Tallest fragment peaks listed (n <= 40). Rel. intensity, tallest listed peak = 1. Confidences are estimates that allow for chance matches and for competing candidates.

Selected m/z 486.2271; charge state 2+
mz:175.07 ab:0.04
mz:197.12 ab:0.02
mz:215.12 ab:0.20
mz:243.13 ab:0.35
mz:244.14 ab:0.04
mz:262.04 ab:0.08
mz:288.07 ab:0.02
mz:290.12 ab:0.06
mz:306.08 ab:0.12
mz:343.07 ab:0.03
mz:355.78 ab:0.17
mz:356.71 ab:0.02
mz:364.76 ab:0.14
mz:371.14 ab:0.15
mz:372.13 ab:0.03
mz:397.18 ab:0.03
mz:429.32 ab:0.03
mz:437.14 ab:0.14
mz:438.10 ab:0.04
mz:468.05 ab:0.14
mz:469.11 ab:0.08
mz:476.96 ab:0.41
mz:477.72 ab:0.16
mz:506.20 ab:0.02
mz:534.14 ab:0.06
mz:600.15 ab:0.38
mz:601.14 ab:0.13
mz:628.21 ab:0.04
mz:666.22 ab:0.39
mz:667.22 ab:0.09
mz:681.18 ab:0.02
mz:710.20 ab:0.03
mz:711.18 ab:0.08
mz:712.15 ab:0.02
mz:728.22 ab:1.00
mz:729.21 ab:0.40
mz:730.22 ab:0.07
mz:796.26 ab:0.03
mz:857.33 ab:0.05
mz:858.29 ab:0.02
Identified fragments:
175.07  y1 +R
290.12  y2 +D
437.14  y3 +F
600.15  y4 +Y
728.22  y5 +Q
364.76  y5 2+
857.33  y6 +E
429.32  y6 2+
243.13  b2 +LE
371.14  b3 +Q
534.14  b4 +Y
681.18  b5 +F
796.26  b6 +D
710.20  y5-H2O
711.18  y5-NH3
355.78  y5-H2O 2+
215.12  a2
343.07  a3
506.20  a4
476.96  parent-H2O 2+
372.13  b3 iso1
438.10  y3 iso1
601.14  y4 iso1
712.15  y5-NH3 iso1
729.21  y5 iso1
858.29  y6 iso1
ID: LEQYFDR isolated at M+1
Conf.: 0.50
Competing matches: LEQ[Deamidated]YFDR, probability 0.30
The extra dalton could be deamidation or an isotope peak.
Precursor neutral mass: 970.440 Da (M+1 peak)

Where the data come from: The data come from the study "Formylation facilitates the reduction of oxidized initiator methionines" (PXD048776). Sample source (organism): Escherichia coli. Sample conditions: method: C18 nanoLC, Orbitrap Fusion Lumos, positive mode, DDA CID. The peptides come from proteins digested with trypsin. Precursor fragmentation: CID. Fragment tolerance: 0.5 m/z.